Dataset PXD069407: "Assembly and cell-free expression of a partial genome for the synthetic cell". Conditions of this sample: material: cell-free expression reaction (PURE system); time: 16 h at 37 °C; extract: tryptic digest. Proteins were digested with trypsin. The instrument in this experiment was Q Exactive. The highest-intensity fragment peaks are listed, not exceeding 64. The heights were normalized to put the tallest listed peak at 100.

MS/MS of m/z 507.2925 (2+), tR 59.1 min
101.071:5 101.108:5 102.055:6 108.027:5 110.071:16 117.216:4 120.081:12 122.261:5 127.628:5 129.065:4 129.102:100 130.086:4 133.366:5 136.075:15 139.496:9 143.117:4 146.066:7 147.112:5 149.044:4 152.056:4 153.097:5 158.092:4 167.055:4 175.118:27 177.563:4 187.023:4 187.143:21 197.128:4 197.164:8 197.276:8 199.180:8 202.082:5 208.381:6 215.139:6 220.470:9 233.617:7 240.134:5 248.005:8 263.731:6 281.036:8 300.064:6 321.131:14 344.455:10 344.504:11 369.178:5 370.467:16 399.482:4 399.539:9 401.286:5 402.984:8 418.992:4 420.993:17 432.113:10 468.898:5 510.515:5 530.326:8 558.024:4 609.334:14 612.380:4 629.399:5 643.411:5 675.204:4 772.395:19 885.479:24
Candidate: KLYSTVFR
ID confidence: near certain
Formula: C48H76N12O12 | Theoretical neutral mass: 1012.5706 Da | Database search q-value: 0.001 | Order not shown by the fragments: S4-F7
Fragment assignments: 175.118 -> y(1), 609.334 -> y(5), 772.395 -> y(6), 885.479 -> y(7), 158.092 -> y(1)-NH3, 101.108 -> a(1), 120.081 -> immonium F, 136.075 -> immonium Y